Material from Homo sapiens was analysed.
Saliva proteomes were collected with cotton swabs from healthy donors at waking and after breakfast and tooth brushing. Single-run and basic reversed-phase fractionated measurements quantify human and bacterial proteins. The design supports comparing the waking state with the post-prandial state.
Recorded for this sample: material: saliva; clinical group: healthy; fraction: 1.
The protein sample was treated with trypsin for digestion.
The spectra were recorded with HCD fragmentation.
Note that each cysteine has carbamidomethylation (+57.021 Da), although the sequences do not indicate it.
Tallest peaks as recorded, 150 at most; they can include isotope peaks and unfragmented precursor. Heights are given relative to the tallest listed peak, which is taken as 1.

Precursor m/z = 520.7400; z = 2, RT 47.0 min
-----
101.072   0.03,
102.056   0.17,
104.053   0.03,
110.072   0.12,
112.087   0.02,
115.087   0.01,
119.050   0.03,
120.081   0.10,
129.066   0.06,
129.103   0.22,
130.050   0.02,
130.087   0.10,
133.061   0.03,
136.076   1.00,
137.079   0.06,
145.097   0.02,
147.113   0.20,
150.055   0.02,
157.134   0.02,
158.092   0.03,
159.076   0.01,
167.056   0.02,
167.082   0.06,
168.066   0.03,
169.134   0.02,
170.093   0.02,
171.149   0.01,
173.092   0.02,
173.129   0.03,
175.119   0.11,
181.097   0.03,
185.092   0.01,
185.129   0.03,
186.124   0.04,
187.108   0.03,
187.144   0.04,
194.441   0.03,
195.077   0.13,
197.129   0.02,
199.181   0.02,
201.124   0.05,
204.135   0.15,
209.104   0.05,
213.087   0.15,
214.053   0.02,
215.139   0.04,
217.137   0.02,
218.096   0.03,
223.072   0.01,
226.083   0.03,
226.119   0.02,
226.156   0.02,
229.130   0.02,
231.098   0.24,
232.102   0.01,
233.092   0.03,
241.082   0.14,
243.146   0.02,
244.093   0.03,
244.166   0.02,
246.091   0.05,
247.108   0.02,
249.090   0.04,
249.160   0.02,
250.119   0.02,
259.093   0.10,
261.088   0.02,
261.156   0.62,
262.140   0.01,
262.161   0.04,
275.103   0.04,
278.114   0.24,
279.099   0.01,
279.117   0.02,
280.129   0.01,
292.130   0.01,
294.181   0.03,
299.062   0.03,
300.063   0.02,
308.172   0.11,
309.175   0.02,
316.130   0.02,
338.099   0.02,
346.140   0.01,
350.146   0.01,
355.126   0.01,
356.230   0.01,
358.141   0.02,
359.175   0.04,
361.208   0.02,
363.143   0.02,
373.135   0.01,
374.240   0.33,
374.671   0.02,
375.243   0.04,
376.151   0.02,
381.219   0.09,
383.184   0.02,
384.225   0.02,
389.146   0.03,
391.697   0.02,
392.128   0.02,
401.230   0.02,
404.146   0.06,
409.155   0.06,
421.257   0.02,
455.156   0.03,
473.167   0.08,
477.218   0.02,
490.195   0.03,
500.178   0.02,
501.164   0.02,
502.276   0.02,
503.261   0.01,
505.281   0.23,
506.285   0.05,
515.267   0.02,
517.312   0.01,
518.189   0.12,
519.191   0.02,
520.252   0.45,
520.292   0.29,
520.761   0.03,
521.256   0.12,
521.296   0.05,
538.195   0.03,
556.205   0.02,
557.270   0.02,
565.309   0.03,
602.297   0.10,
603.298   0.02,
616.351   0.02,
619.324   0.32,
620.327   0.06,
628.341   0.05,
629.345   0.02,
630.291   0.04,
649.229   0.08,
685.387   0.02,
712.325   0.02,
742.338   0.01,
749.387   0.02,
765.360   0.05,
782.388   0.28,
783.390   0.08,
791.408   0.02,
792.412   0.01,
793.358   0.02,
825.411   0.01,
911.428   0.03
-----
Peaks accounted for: 147.113 (y1 +K) | 204.135 (y2 +G) | 261.156 (y3 +G) | 374.240 (y4 +L) | 505.281 (y5 +M) | 619.324 (y6 +N) | 782.388 (y7 +Y) | 391.697 (y7 2+) | 911.428 (y8 +Q(deam)) | 259.093 (b2 +EQ(deam)) | 129.103 (y1-H2O) | 130.087 (y1-NH3) | 186.124 (y2-H2O) | 187.108 (y2-NH3) | 243.146 (y3-H2O) | 356.230 (y4-H2O) | 602.297 (y6-NH3) | 765.360 (y7-NH3) | 383.184 (y7-NH3 2+) | 241.082 (b2-H2O) | 404.146 (b3-H2O) | 518.189 (b4-H2O) | 649.229 (b5-H2O) | 102.056 (a1) | 231.098 (a2) | 218.096 (NM-CO internal) | 246.091 (NM internal) | 250.119 (YN-CO internal) | 278.114 (YN internal) | 359.175 (NML internal) | 409.155 (YNM internal) | 538.195 (Q(deam)YNM internal) | 104.053 (immonium M) | 136.076 (immonium Y) | 137.079 (immonium Y isotope) | 232.102 (a2 isotope) | 262.161 (y3 isotope) | 279.117 (YN internal isotope) | 375.243 (y4 isotope) | 506.285 (y5 isotope) | 519.191 (b4-H2O isotope) | 603.298 (y6-NH3 isotope) | 620.327 (y6 isotope) | 783.390 (y7 isotope)
Shortlist:
1. EQ(deam)YNMLGGK - 99%
Mods: deamidation on Q2
Calculated mass: 1039.4644 Da
Mass error: +1.0 ppm
Bond coverage: 8 of 8
Protein: Desmoglein-1 (DSG1, Q02413)
Protein positions: 451-459
Taxon: Homo sapiens